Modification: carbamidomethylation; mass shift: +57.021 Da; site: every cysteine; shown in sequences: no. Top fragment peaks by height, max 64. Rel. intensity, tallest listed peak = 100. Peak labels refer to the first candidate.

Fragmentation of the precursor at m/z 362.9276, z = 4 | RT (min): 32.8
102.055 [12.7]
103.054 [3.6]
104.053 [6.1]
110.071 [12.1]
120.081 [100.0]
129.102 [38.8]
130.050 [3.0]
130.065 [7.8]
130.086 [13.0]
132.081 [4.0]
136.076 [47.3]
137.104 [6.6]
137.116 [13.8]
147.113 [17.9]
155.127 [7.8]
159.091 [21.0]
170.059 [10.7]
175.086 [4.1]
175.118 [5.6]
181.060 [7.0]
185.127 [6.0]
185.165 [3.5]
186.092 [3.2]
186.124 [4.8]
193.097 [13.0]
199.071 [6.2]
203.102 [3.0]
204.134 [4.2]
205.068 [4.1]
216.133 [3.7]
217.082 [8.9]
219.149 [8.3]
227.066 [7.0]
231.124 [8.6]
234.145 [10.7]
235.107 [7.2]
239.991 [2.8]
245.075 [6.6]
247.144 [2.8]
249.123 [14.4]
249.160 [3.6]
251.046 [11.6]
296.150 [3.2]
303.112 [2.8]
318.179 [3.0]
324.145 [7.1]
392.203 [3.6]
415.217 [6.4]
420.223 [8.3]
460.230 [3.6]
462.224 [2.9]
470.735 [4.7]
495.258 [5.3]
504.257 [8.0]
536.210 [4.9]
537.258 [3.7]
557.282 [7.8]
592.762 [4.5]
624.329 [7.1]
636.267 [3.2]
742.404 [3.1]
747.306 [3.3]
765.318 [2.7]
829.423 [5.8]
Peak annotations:
147.11  y_1 +K
234.15  y_2 +S
420.22  y_3 +W
557.28  y_4 +H
742.40  y_6 +GK
829.42  y_7 +S
415.22  y_7^2
537.26  y_9^2 +DE
247.14  b_2 +VF
129.10  y_1-18
130.09  y_1-17
216.13  y_2-18
470.74  y_8-18^2
592.76  y_10-18^2
219.15  a_2
102.06  imm(E)
110.07  imm(H)
120.08  imm(F)
159.09  imm(W)
Proposed peptide: VFEDESGKHWSK
Estimated confidence: 99%
Elemental formula: C65H93N17O21
Theoretical neutral mass: 1447.6732 Da
Explained intensity: 48%
Cleavages seen: 8 of 11
Protein: D-aminoacyl-tRNA deacylase 1 (DTD1, Q8TEA8)
Position in protein: 54-65
Species: Homo sapiens

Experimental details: The sample material stems from Homo sapiens. Recorded for this sample: material: breast tumour tissue (FFPE) spiked with super-SILAC mix. The digesting enzyme was trypsin. Fragmentation | HCD.